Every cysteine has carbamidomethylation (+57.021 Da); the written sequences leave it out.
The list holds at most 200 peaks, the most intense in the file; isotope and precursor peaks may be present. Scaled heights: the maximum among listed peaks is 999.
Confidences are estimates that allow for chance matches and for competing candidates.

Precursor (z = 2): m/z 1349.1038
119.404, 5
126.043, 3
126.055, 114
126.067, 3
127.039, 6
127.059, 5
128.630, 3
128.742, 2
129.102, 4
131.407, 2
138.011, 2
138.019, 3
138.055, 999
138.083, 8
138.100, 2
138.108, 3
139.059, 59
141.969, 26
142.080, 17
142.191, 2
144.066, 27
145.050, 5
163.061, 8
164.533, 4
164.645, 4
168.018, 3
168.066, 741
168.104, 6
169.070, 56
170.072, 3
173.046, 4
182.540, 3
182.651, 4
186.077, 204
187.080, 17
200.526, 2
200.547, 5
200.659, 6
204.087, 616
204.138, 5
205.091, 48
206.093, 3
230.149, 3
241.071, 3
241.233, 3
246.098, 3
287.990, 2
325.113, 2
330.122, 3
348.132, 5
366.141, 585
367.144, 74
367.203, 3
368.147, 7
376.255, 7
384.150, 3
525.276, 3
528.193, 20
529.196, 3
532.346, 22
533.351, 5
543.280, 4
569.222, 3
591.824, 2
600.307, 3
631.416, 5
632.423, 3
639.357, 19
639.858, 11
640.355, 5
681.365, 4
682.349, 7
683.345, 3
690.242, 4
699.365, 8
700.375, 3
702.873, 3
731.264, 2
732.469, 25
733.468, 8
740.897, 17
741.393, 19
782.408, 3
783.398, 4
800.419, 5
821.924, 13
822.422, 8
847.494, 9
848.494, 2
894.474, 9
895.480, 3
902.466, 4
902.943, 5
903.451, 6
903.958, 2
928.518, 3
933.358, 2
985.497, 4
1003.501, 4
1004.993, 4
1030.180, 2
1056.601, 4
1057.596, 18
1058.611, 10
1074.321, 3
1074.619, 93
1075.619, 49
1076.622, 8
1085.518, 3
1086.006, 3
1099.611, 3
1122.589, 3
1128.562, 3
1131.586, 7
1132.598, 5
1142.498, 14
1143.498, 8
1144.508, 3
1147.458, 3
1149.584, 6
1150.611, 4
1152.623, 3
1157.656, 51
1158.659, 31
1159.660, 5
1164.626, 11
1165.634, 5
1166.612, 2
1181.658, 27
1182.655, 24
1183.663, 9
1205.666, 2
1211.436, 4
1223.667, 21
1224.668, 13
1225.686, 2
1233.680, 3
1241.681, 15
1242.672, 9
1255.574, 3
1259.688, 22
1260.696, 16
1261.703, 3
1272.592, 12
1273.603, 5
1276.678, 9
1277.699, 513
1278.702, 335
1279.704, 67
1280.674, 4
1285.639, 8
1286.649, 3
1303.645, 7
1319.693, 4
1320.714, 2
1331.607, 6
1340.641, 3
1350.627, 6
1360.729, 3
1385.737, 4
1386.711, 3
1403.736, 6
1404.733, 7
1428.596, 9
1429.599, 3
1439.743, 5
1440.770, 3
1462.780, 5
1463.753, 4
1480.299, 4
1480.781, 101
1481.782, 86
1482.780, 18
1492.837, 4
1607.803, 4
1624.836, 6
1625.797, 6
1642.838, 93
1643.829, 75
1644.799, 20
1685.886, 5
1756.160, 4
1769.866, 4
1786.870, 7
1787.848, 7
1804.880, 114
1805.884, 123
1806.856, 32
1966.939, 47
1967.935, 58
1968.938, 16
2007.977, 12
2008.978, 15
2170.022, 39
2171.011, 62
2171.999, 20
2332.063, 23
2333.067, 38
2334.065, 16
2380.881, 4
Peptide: LN[+1622.5816]DTVGVTKK - 90%
Modified residues: an N-glycan of composition HexNAc4Hex5 on N2
Intensity explained: 80%
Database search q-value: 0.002
Protein: Laminin subunit alpha-3 (LAMA3, Q16787)
Taxon: Homo sapiens
Measured neutral mass: 2696.193 Da
Residues whose order the peaks leave open: L1-D3, T4-V5, G6-K10
Assignments: 138.055 (ox HexNAc fragment), 168.066 (ox HexNAc-2H2O), 204.087 (ox HexNAc), 366.141 (ox HexHexNAc), 1277.699 (Y1), 1278.702 (Y1 M+1), 186.077 (ox HexNAc-H2O), 1805.884 (Y4 M+1), 1804.880 (Y4), 1480.781 (Y2), 1074.619 (Y0), 1642.838 (Y3), 1481.782 (Y2 M+1), 1643.829 (Y3 M+1), 367.144 (ox HexHexNAc M+1), 1279.704 (Y1 M+2), 1967.935 (Y5 M+1), 169.070 (ox HexNAc-2H2O M+1), 1075.619 (Y0 M+1), 205.091 (ox HexNAc M+1), 1966.939 (Y5), 144.066 (ox HexNAc fragment), 732.469 (y7), 532.346 (y5), 528.193 (ox Hex2HexNAc), 741.393 (Y2 2+ M+1), 639.357 (Y1 2+), 1482.780 (Y2 M+2), 187.080 (ox HexNAc-H2O M+1), 740.897 (Y2 2+), 1968.938 (Y5 M+2), 821.924 (Y3 2+), 639.858 (Y1 2+ M+1), 1076.622 (Y0 M+2), 733.468 (y7 M+1), 822.422 (Y3 2+ M+1), 368.147 (ox HexHexNAc M+2), 640.355 (Y1 2+ M+2), 533.351 (y5 M+1), 129.102 (y1-H2O), 170.072 (ox HexNAc-2H2O M+2), 529.196 (ox Hex2HexNAc M+1), 206.093 (ox HexNAc M+2), 230.149 (internal TK)

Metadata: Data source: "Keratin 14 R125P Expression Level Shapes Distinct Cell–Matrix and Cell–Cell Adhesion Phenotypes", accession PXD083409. Species: Homo sapiens. The sample: material: integrin adhesion complexes from keratinocytes; time: 72 h culture; extract: DTBP-crosslinked integrin adhesion complex isolation, in-gel trypsin digestion. Digestion: trypsin. The spectra were recorded on Q Exactive HF.